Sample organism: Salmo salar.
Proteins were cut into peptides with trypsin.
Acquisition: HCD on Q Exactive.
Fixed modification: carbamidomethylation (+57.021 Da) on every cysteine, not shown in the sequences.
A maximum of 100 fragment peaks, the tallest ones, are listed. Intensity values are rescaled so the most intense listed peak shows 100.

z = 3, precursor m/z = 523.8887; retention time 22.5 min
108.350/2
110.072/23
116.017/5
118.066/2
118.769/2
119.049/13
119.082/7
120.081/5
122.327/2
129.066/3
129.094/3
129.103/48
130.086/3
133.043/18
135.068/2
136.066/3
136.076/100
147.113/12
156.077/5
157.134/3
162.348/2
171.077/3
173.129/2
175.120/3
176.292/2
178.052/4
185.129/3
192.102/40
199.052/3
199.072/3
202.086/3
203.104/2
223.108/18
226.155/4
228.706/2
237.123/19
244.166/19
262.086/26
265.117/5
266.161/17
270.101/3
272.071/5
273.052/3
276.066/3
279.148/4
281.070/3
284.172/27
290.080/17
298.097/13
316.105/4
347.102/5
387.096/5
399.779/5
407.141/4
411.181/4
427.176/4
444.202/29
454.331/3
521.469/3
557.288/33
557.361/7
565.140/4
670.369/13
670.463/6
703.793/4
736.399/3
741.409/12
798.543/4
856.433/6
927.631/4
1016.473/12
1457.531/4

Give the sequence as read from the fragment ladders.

Precursor m/z 523.8887, charge 3+, neutral mass 1568.644 Da.

y ladder as read from the C-terminus, with water plus a proton (19.018) as the base:
y1 147.113: +128.095 = K
y2 284.172: +137.059 = H
y3 444.202: +160.030 = C(+57.02)
y4 557.288: +113.086 = L/I
y5 670.369: +113.081 = L/I
y6 741.409: +71.040 = A
y7 856.433: +115.024 = D
y8 1016.473: +160.040 = C(+57.02)
Gap from the last y ion to MH+: 553.18 = an unassigned stretch

That gives [553.18]CDALLCHK; these steps do not settle the rest. I and L are not distinguished.

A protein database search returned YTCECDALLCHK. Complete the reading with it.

YTC[+57.0215]E accounts for the 553.18 gap (calc. 553.184).
Its calculated mass is 1568.642 Da, and the precursor gives 1568.644.

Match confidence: 99%
Fragment matches:
| m/z | ion |
|---|---|
| 110.072 | imm H |
| 129.103 | y1-H2O |
| 130.086 | y1-NH3 |
| 133.043 | imm C(cam) |
| 136.076 | imm Y |
| 147.113 | y1 |
| 157.134 | internal-AL-CO |
| 185.129 | internal-AL |
| 237.123 | a2 |
| 262.086 | internal-TC |
| 265.117 | b2 |
| 266.161 | y2-H2O |
| 270.101 | internal-CH-CO |
| 272.071 | internal-CE-H2O |
| 276.066 | internal-CD |
| 279.148 | y4^2 |
| 284.172 | y2 |
| 290.080 | internal-CE |
| 298.097 | internal-CH |
| 347.102 | internal-CDA |
| 407.141 | b3-H2O |
| 411.181 | internal-LCH |
| 427.176 | y3-NH3 |
| 444.202 | y3 |
| 557.288 | y4 |
| 565.140 | internal-CECD |
| 670.369 | y5 |
| 703.793 | y11^2 |
| 741.409 | y6 |
| 856.433 | y7 |
| 1016.473 | y8 |